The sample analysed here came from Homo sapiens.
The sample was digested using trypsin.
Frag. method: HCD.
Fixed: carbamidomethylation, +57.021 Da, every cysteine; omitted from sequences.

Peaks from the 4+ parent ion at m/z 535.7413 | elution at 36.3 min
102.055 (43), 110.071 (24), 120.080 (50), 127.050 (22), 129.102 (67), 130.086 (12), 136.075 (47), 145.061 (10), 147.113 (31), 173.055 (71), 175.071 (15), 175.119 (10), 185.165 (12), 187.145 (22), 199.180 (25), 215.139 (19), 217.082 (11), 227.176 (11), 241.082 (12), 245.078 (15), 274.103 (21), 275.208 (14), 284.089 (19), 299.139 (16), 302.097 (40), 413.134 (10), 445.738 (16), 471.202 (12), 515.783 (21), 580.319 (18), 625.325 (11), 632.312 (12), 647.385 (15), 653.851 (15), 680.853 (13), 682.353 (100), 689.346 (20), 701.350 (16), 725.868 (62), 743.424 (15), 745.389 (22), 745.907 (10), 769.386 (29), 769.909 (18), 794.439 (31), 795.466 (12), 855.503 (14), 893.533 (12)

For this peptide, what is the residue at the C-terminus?
Lysine, K.

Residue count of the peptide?
It has 20 residues.

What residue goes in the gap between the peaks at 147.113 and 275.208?
The two peaks differ by 128.095; this matches lysine (K), residue mass 128.095.

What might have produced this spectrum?
GN(deam)EEGDSSGFEHVFSGEVKK (99%)

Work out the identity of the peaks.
[(102.06, "Imm-E"), (110.07, "Imm-H"), (120.08, "Imm-F"), (129.10, "y1-H2O"), (130.09, "y1-NH3"), (145.06, "a2"), (147.11, "y1"), (173.06, "b2"), (175.07, "internal-SS"), (217.08, "internal-N(deam)E-CO"), (245.08, "internal-N(deam)E"), (274.10, "a3"), (275.21, "y2"), (284.09, "b3-H2O"), (302.10, "b3"), (413.13, "b4-H2O"), (471.20, "internal-GFEH"), (515.78, "y9 2+"), (653.85, "y11 2+"), (682.35, "y12 2+"), (725.87, "y13 2+"), (769.39, "y14 2+"), (794.44, "y7")]